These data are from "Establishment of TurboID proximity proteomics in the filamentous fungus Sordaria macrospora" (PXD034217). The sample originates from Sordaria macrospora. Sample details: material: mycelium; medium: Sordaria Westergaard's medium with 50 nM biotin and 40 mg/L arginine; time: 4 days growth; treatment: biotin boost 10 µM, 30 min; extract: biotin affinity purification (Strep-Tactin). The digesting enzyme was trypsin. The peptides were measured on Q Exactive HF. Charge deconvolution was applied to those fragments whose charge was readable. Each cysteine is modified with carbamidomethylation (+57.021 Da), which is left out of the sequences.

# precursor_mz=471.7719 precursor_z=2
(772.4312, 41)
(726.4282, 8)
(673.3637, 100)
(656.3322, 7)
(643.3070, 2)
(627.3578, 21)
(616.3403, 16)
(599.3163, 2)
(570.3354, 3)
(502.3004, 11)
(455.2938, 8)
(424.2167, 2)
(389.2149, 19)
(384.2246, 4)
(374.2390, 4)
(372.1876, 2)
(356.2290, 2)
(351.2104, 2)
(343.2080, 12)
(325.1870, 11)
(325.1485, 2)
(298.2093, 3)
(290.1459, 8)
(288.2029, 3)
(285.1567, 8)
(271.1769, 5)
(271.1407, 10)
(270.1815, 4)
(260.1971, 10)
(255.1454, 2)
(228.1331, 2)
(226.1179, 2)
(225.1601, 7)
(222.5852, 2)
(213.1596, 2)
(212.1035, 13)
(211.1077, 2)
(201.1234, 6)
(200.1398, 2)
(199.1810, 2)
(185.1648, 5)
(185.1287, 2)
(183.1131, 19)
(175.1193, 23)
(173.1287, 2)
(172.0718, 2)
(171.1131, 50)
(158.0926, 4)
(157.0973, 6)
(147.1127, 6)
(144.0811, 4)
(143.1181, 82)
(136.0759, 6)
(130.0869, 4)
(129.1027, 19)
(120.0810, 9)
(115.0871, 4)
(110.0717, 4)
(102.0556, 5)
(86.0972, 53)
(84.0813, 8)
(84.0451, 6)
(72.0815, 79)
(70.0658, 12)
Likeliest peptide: GLVGNIVS[Formyl]R 0.90
Mass error: -0.2 ppm; Intensity explained: 72%; Species: Sordaria macrospora
Explained peaks: [(72.08, "V immonium"), (86.10, "L/I immonium"), (129.10, "int VG-CO"), (143.12, "a2"), (157.10, "int VG"), (158.09, "y1-NH3"), (171.11, "b2"), (172.07, "int GN"), (175.12, "y1"), (185.16, "int LV-CO"), (200.14, "int NI-CO"), (213.16, "int LV"), (228.13, "int NI"), (270.18, "b3"), (271.14, "int VGN"), (285.16, "int GNI"), (290.15, "y2"), (372.19, "y3-NH3"), (384.22, "int LVGN"), (389.21, "y3"), (424.22, "b5-NH3"), (502.30, "y4"), (599.32, "y5-NH3"), (616.34, "y5"), (656.33, "y6-NH3"), (673.36, "y6"), (772.43, "y7")]